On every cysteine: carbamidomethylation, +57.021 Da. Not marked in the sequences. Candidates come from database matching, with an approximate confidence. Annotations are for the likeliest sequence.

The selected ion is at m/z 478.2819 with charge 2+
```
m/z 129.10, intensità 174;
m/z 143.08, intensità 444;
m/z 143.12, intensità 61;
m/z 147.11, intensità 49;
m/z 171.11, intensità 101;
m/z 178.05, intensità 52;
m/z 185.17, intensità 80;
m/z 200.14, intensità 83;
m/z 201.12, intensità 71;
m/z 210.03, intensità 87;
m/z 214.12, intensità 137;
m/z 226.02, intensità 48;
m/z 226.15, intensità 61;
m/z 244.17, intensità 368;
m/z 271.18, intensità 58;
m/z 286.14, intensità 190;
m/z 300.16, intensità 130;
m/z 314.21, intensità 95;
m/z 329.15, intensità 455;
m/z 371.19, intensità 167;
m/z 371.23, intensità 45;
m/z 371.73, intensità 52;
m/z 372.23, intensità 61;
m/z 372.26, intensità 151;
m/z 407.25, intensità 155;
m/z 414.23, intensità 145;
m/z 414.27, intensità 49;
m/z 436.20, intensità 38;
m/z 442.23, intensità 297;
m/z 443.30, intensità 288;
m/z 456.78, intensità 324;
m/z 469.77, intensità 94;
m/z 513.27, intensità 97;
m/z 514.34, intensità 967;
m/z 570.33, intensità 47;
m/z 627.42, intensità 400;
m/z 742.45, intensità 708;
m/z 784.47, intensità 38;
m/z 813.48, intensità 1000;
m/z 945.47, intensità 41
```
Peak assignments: 129.10 -> y1-H2O; 143.08 -> b1; 147.11 -> y1; 200.14 -> internal AK; 214.12 -> b2; 226.15 -> y2-H2O; 244.17 -> y2; 271.18 -> internal AAK; 300.16 -> internal ADI; 314.21 -> y6(2+); 329.15 -> b3; 371.19 -> internal ADIA; 371.73 -> y7(2+); 372.26 -> y3; 407.25 -> y8(2+); 414.23 -> a4; 442.23 -> b4; 443.30 -> y4; 469.77 -> precursor-NH3(2+); 513.27 -> b5; 514.34 -> y5; 627.42 -> y6; 742.45 -> y7; 813.48 -> y8
Putative IDs: {"[Carbamyl]-VADIAAKPK": "high"}
Calculated monoisotopic mass: 954.5498 Da
Mass error: -0.6 ppm
Backbone bonds with an ion: 8 of 8
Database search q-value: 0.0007
Protein's organism: Dehalococcoides mccartyi
Neutral mass: 954.549 Da
Stretches of unproven order: none

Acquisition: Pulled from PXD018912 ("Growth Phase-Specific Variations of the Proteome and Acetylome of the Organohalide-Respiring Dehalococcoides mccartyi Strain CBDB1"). organism=Dehalococcoides mccartyi CBDB1. The study examines how the proteome and the lysine acetylome of the organohalide-respiring bacterium Dehalococcoides mccartyi strain CBDB1 change across growth phases when it grows on 1,2,3-trichlorobenzene. Triplicate cultures were harvested in exponential and stationary phase. A second experiment also covered the inoculum and a control culture without electron acceptor, alongside transcript quantification of reductive dehalogenase genes. The protease used was trypsin.